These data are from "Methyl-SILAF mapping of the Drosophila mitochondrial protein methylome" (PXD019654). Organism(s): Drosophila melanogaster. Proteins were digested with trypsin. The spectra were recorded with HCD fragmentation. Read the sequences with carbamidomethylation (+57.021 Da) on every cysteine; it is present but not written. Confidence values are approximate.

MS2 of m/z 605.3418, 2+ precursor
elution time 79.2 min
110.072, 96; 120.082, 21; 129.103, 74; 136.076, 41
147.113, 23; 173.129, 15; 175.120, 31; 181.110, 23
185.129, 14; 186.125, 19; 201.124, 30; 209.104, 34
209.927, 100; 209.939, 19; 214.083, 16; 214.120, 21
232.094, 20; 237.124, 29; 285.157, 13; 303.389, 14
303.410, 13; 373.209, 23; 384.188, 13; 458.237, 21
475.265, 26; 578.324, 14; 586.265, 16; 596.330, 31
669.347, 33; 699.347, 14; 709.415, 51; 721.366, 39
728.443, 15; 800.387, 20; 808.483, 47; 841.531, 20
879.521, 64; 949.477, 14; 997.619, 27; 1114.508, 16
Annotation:
| m/z | ion |
|---|---|
| 110.072 | immonium H |
| 175.120 | y1 |
| 214.083 | b3-H2O |
| 232.094 | b3 |
| 285.157 | int LNG |
| 384.188 | b5-H2O |
| 596.330 | y5 |
| 709.415 | y6 |
| 808.483 | y7 |
| 879.521 | y8 |
Ranked matches:
1. SGSVAVLNGLHR (confident)
Elemental formula: C51H88N18O16 | Theoretical neutral mass: 1208.6626 Da | Precursor error: +5.4 ppm | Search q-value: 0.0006 | Measured neutral mass: 1208.669 Da | Residues whose order the peaks leave open: S1-S3, N8-H11
Probable second peptide in the scan: HATEFLANEMGHSVNR [z=3] - b2 209.104, y4 475.265, b5 586.265, y6 669.347, b6 699.347, y7 800.387, y10 1114.508